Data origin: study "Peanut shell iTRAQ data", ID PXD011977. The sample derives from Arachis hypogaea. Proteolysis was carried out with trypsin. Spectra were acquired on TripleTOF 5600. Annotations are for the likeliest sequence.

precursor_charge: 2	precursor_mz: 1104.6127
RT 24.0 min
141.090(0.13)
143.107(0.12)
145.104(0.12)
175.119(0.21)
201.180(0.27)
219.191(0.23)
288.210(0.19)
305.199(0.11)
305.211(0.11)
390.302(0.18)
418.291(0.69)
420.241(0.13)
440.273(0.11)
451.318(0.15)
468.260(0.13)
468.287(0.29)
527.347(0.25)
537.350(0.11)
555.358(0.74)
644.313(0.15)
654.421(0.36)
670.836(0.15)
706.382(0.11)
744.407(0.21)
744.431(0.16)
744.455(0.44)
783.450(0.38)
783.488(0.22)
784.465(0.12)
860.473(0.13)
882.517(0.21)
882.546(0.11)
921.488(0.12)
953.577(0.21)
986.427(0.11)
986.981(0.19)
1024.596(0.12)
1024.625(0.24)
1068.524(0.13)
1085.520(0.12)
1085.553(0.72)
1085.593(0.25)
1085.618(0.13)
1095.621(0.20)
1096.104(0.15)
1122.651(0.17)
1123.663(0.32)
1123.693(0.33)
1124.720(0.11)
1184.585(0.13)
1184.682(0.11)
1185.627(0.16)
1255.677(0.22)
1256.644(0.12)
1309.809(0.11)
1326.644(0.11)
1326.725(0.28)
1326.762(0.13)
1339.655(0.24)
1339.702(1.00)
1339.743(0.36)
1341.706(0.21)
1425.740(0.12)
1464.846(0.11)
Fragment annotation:
555.358: b2
1085.553: y11
418.291: b1
654.421: b3
1123.663: b8
1326.725: y14
1255.677: y13
175.119: y1
953.577: b6
1095.621: p-H2O++
390.302: a1
744.431: y8
1096.104: p-NH3++
1068.524: y11-NH3
1024.596: b7
537.350: b2-H2O
882.546: b5
305.211: whole tag
Assignment: (itraq8)-LHVEVAAVPEDVGTAGAIR (confidence 0.99)
Modifications: an iTRAQ 8-plex tag on the N-terminus; Intensity explained: 36%; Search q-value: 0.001; Measured neutral mass: 2207.211 Da